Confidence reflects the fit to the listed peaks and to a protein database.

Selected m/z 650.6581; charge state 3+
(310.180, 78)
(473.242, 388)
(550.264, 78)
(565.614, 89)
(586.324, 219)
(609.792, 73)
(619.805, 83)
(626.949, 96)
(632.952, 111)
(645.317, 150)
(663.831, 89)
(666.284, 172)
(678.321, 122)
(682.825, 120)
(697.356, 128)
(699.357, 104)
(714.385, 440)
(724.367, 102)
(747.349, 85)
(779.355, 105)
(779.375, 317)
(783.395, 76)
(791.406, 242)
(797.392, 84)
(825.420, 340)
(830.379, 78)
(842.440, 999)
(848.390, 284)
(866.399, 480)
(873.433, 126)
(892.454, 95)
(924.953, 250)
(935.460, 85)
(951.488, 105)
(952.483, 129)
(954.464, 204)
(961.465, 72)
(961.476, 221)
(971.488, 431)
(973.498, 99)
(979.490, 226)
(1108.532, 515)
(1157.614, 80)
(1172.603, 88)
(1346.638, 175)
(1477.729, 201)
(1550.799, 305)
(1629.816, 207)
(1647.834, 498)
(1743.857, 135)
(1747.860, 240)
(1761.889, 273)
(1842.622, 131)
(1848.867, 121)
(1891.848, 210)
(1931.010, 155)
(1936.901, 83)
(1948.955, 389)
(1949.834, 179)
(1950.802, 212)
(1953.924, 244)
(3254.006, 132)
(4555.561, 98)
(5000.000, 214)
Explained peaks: {"310.180": "y2", "473.242": "y3", "586.324": "y4", "609.792": "b11-18^2+", "666.284": "b6", "682.825": "b12^2+", "697.356": "y5-17", "714.385": "y5", "779.375": "b7", "825.420": "y6-17", "842.440": "y6", "848.390": "b8-18", "866.399": "b8", "924.953": "y15^2+", "951.488": "a9", "954.464": "y7-17", "961.476": "b9-18", "971.488": "y7", "979.490": "b9", "1108.532": "b10", "1346.638": "b12-18", "1477.729": "b13", "1550.799": "y12", "1629.816": "y13-18", "1647.834": "y13", "1743.857": "y14-18", "1761.889": "y14"}
Suggested sequence: TSNPHELSLEQQIYYK
ID confidence: 99%
Observed mass: 1948.952 Da
Order not fixed by the main ion series: H5-E6, Y15-K16

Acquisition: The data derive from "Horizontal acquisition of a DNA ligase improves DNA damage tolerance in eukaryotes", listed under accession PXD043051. The origin of the sample is Adineta vaga. The sample: material: whole animal soluble protein extract. Digestion enzyme: trypsin. Acquisition was done on timsTOF Pro.